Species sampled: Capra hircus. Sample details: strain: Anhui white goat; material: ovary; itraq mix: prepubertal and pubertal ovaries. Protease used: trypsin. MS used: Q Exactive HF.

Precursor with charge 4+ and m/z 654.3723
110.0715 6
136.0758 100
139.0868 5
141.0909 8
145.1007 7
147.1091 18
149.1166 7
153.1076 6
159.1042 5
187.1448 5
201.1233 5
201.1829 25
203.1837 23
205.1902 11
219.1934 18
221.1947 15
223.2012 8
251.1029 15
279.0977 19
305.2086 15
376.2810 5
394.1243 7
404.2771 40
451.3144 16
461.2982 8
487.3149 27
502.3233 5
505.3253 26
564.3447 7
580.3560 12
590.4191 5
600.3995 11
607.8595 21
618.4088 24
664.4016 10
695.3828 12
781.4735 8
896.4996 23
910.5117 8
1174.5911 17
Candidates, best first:
#1 [iTRAQ8plex]-VTLYDYDLLSK[iTRAQ8plex]DEK[iTRAQ8plex] (confident, 99%)
Chemical formula: C98[13C]21H192N25[15N]3O36
Bond coverage: 12 of 13
Observed mass: 2613.460 Da
Matched peaks: immonium Y at 136.0758, internal LS at 201.1233, internal YD-CO at 251.1029, internal YD at 279.0977, cleaved tag at 305.2086, a1 at 376.2810, internal DYD at 394.1243, b1 at 404.2771, y1 at 451.3144, b2-H2O at 487.3149, b2 at 505.3253, y4++ at 564.3447, y2 at 580.3560, a3 at 590.4191, b3-H2O at 600.3995, y5++ at 607.8595, b3 at 618.4088, y6++ at 664.4016, y3 at 695.3828, b4 at 781.4735, b5 at 896.4996, b7 at 1174.5911